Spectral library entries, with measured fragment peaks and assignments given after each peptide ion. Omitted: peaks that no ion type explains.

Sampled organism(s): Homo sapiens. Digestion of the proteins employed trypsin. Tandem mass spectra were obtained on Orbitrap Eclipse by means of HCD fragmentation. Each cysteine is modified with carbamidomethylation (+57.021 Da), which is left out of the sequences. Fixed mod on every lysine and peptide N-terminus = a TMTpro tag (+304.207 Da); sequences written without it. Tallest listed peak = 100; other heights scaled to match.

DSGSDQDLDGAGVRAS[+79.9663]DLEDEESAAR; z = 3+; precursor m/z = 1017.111
158.092[11] = y1-NH3
175.119[39] = y1
229.129[10] = y2-NH3
404.225[36] = y4
420.241[24] = b1
533.267[21] = y5
644.299[13] = y6-H2O
651.326[8] = b4
662.309[68] = y6
766.353[25] = b5
777.336[19] = y7
857.902[58] = y17-H3PO4 2+
858.403[100] = y17-H3PO4 2+ iso1
906.378[9] = y8
971.957[18] = y19-H3PO4 2+
972.458[35] = y19-H3PO4 2+ iso1
1009.437[26] = b7
1019.461[51] = y9
1134.487[12] = y10
1237.548[17] = b9
1274.547[13] = y12-H3PO4
1275.551[15] = y12-H3PO4 iso1
Estimated confidence: 0.99

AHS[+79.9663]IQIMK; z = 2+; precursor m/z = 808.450
305.213[12] = whole tag
348.256[8] = a1
376.250[29] = b1
451.319[20] = y1
485.314[7] = a2
513.309[16] = b2
571.836[8] = y7-H3PO4 2+
582.330[17] = b3-H3PO4
582.360[18] = y2
695.414[12] = b4-H3PO4
695.446[8] = y3
759.458[100] = prec-H3PO4 2+
806.472[5] = y4-NH3
823.474[12] = b5-H3PO4
936.565[10] = b6-H3PO4
1005.606[12] = y6-H3PO4
1067.596[9] = b7-H3PO4
1142.664[18] = y7-H3PO4
Estimated confidence: 0.99

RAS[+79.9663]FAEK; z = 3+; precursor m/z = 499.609
120.080[14] = imm(F)
231.161[29] = b1 2+
301.190[100] = b3-H3PO4 2+
305.214[17] = whole tag
374.724[28] = b4-H3PO4 2+
451.319[39] = y1
466.949[93] = prec-H3PO4 3+
474.764[22] = b6-H3PO4 2+
580.362[29] = y2
651.399[23] = y3
Estimated confidence: 0.99

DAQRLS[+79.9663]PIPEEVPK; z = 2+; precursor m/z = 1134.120
305.213[11] = whole tag
356.144[10] = internal-PEE
420.240[9] = b1
451.319[11] = y1
455.212[5] = internal-PEEV
548.371[100] = y2
619.335[7] = b3
647.440[9] = y3
758.410[6] = b4-NH3
775.436[13] = b4
860.524[8] = a5
888.519[5] = b5
957.541[51] = b6-H3PO4
1002.576[18] = y6
1167.675[6] = b8-H3PO4
1168.676[8] = b8-H3PO4 iso1
1522.817[6] = b11-H3PO4
Estimated confidence: 0.99

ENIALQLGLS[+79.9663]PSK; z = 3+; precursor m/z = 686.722
167.081[7] = internal-PS-H2O
185.091[4] = internal-PS
242.149[11] = internal-LQ
299.171[4] = internal-NIA
305.214[7] = whole tag
318.205[12] = y3 2+
352.716[38] = y4-H3PO4 2+
409.258[10] = y5-H3PO4 2+
434.256[9] = b1
437.769[4] = y6-H3PO4 2+
451.319[32] = y1
494.310[6] = y7-H3PO4 2+
520.341[6] = y2-H2O
538.351[32] = y2
548.299[43] = b2
633.388[13] = a3
635.404[47] = y3
661.383[49] = b3
704.425[23] = y4-H3PO4
732.420[100] = b4
817.509[10] = y5-H3PO4
845.503[39] = b5
874.529[14] = y6-H3PO4
945.566[4] = a6
973.561[25] = b6
987.613[8] = y7-H3PO4
1086.644[4] = b7
1143.664[4] = b8
Estimated confidence: 0.99